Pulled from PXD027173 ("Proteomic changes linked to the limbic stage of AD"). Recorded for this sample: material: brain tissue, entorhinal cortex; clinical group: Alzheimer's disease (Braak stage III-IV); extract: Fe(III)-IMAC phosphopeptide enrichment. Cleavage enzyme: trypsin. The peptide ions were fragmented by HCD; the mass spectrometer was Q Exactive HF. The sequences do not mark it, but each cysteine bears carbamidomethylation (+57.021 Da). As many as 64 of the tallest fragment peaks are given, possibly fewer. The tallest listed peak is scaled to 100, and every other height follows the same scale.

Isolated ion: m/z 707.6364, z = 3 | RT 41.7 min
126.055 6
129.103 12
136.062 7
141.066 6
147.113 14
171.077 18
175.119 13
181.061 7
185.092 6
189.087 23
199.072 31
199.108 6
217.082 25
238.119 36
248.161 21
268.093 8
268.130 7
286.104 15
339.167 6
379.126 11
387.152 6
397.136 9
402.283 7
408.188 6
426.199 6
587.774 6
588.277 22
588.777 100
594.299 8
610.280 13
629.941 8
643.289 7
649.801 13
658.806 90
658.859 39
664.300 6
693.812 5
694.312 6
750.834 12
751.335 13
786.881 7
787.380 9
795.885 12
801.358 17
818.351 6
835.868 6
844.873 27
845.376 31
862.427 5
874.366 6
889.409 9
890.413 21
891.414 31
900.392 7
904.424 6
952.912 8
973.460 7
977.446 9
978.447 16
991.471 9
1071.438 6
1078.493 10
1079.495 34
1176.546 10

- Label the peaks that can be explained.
  - 175.119: y1 +R
- 402.283: y3 +KV
- 862.427: y7
- 991.471: y8 +E
- 643.289: y10++ +T(+79.97)I
- 693.812: y11++ +T
- 750.834: y12++ +N
- 801.358: y13++ +T
- 844.873: y14++ +S
- 952.912: y16++ +SE
- 217.082: b2 +ES
- 973.460: y8-H2O
- 594.299: y10-H3PO4++
- 795.885: y14-H3PO4++
- 835.868: y14-H2O++
- 900.392: y15-H2O++
- 199.072: b2-H2O
- 286.104: b3-H2O
- 189.087: a2
- 694.312: y11++ isotope
- 751.335: y12++ isotope
- 845.376: y14++ isotope

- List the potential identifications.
  ESSESTNTT(+79.97)IEDEDTKVR (95%)

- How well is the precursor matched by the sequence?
  m/z (calc) = 707.6338; error = +3.7 ppm.

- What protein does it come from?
  Calcium/calmodulin-dependent protein kinase type II subunit alpha (CAMK2A, Q9UQM7), residues 329 to 346.

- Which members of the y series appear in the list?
  y1, y3, y7, y8, y10, y11, y12, y13, y14 and y16.